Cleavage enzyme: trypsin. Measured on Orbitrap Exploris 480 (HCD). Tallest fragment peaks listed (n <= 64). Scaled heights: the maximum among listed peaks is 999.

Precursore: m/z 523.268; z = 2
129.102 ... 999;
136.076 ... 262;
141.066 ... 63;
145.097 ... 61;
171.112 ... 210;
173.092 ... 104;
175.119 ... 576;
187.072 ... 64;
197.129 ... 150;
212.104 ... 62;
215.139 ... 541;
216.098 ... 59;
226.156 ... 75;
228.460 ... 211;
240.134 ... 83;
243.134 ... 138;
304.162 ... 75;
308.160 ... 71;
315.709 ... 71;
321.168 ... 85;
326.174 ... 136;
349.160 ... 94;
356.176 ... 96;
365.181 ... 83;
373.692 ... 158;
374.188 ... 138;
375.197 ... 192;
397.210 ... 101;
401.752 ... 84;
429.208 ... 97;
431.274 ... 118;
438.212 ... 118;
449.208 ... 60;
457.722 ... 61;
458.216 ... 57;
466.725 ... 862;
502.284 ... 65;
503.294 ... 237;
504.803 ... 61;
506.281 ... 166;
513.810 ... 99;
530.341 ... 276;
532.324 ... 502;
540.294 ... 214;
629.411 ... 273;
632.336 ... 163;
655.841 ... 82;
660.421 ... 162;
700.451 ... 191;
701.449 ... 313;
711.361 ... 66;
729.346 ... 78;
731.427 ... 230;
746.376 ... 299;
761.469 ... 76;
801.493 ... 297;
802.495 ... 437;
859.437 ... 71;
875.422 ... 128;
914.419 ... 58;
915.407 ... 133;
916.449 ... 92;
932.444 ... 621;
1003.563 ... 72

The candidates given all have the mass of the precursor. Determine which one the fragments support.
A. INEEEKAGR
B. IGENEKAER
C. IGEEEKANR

It's B: IGENEKAER. The b and y ion matches total 4 for A, 12 for B and 8 for C.

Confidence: confident, 99%
Fragment ions: y8(2+) = 466.725, y8 = 932.444, y1 = 175.119, y6 = 746.376, y4 = 503.294, b2 = 171.112, y3 = 375.197, y5 = 632.336, y6(2+) = 373.692, y8-17 = 915.407, y7 = 875.422, y7(2+) = 438.212, y7-18(2+) = 429.208, y6-17(2+) = 365.181, y6-17 = 729.346, y2 = 304.162, y5-17(2+) = 308.160, y8-18(2+) = 457.722, y8-17(2+) = 458.216